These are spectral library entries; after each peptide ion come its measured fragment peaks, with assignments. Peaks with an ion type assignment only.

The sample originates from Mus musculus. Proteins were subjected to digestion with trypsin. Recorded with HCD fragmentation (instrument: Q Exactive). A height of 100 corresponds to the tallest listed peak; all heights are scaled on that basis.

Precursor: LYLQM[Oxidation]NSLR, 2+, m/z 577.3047
84.045 8 immonium Q-NH3
86.097 77 immonium L/I
101.071 9 immonium Q
136.075 94 immonium Y
175.118 17 y1+
242.149 8 int LQ
249.159 100 a2+
277.154 45 b2+
288.203 4 y2+
373.683 11 y6-H2O++
375.234 5 y3+
382.689 6 y6++
439.230 6 y7++
489.278 13 y4+
572.315 16 y5-CH4SO+
636.312 24 y5+
700.372 37 y6-CH4SO+
747.346 7 y6-NH3+
764.370 28 y6+
813.456 61 y7-CH4SO+
877.454 34 y7+
976.519 9 y8-CH4SO+
1040.513 5 y8+
Chance of being right: 0.99